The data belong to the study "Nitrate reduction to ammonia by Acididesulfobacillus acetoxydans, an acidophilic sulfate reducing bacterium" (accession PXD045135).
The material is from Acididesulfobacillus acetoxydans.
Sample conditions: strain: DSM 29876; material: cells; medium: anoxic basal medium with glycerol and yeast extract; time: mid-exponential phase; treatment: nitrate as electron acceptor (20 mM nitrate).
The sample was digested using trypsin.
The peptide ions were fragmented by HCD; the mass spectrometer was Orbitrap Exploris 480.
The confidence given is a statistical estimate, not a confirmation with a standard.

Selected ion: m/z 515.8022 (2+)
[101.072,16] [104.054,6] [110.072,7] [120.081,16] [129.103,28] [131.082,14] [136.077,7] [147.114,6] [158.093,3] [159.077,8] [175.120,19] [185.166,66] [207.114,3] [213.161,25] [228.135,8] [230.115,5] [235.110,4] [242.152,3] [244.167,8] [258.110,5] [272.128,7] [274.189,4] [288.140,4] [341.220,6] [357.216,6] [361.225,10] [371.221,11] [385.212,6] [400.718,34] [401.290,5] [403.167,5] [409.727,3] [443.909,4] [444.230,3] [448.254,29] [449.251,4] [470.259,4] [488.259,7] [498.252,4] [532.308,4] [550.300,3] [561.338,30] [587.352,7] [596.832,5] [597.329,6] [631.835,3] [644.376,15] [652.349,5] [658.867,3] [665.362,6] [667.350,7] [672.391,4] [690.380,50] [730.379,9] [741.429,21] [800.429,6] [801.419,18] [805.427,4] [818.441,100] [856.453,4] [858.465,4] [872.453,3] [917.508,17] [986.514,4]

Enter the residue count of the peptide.
9 amino acid residues.

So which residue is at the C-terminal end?
Arginine, i.e. R.

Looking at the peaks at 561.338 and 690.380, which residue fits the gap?
The distance between the peaks is 129.042, which fits the residue mass of glutamate (E), 129.043.

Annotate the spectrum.
175.12 is y1 +R; 274.19 is y2 +V; 361.23 is y3 +S; 448.25 is y4 +S; 561.34 is y5 +L; 690.38 is y6 +E; 818.44 is y7 +Q; 409.73 is y7^2; 917.51 is y8 +V; 213.16 is b2 +IV; 341.22 is b3 +Q; 470.26 is b4 +E; 158.09 is y1-17; 800.43 is y7-18; 801.42 is y7-17; 400.72 is y7-18^2; 185.17 is a2; 228.14 is VQ internal; 230.12 is QE-28 internal; 258.11 is QE internal; 101.07 is Q immonium

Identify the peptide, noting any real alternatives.
IVQELSSVR, near certain, 99%

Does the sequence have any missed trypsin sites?
None were missed.